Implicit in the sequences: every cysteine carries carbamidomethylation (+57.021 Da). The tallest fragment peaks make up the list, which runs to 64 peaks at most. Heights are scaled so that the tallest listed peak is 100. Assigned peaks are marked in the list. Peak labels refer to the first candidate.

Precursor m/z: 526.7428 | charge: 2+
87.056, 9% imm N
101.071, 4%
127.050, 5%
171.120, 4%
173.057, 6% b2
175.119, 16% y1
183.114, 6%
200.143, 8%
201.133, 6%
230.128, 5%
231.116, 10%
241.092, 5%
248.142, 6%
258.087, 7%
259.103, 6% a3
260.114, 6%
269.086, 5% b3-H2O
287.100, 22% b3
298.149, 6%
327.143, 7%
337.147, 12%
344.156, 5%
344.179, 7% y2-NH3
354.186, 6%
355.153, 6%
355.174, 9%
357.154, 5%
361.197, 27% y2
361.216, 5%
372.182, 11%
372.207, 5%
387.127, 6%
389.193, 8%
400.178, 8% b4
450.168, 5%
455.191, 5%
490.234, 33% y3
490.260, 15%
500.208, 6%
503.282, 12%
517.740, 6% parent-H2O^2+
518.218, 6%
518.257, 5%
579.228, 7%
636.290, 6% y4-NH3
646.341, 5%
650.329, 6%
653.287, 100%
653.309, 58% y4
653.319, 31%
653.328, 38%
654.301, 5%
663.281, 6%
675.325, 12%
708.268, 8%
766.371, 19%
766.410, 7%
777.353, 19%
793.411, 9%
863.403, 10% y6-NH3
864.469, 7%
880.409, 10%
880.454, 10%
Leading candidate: GDNIYEWR
Estimated probability: 0.99
Mods: none; Formula: C47H65N13O15; Theoretical neutral mass: 1051.4723 Da; Matched intensity: 30%; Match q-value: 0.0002; Neutral mass: 1051.471 Da; Stretches of unproven order: G1-D2

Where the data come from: The sample was prepared from Homo sapiens. Conditions of this sample: strain: induced pluripotent stem cell line 606A1, passage 46; material: cell lysate. Peptides were generated by digestion with trypsin. Spectra from TripleTOF 5600.